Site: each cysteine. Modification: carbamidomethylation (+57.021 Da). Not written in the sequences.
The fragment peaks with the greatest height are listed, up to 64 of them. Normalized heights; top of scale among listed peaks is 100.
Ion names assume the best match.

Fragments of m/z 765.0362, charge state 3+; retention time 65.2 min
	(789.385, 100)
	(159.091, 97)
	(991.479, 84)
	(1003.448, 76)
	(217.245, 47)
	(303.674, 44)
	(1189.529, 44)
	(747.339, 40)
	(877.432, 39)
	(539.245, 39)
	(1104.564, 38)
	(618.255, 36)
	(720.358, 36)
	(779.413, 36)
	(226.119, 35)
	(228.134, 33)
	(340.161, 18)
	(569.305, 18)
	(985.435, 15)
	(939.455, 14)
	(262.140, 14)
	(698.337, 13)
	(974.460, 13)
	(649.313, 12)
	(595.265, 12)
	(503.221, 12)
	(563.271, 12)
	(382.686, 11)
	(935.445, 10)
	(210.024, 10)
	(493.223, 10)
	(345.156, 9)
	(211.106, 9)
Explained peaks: 262.140 = y2 +DK; 539.245 = y4 +NY; 382.686 = y6++ +PQ; 877.432 = y7 +L; 991.479 = y8 +N; 1104.564 = y9 +L; 569.305 = b7; 698.337 = b8 +E; 1003.448 = b11 +M(+15.99)TG; 1189.529 = b12 +W; 595.265 = b12++; 747.339 = y6-NH3; 974.460 = y8-NH3; 789.385 = y13-H2O++; 939.455 = b11-CH4SO; 985.435 = b11-H2O; 493.223 = b11-H2O++; 226.119 = internal-PQ; 228.134 = internal-LN; 340.161 = internal-PQN; 345.156 = internal-TGW; 503.221 = internal-PQNY; 618.255 = internal-PQNYD; 159.091 = immonium W
Likeliest peptide: KGTGPGAEM(+15.99)TGWLNLPQNYDK (90%)
Calculated monoisotopic mass: 2292.0845 Da
Error: +1.0 ppm
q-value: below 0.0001
Protein: Glucose-6-phosphate isomerase (pgi, Q9X670)
Position in protein: 37-57
Organism: Streptococcus mutans
Observed mass: 2292.087 Da

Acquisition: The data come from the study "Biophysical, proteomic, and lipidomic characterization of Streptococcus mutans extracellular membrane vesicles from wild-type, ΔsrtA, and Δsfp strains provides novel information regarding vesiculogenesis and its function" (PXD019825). organism=Streptococcus mutans serotype C. Conditions of this sample: material: cytoplasmic membrane; medium: Terleckyj defined medium; genotype: wild type. The protease used was trypsin. Run on Q Exactive HF.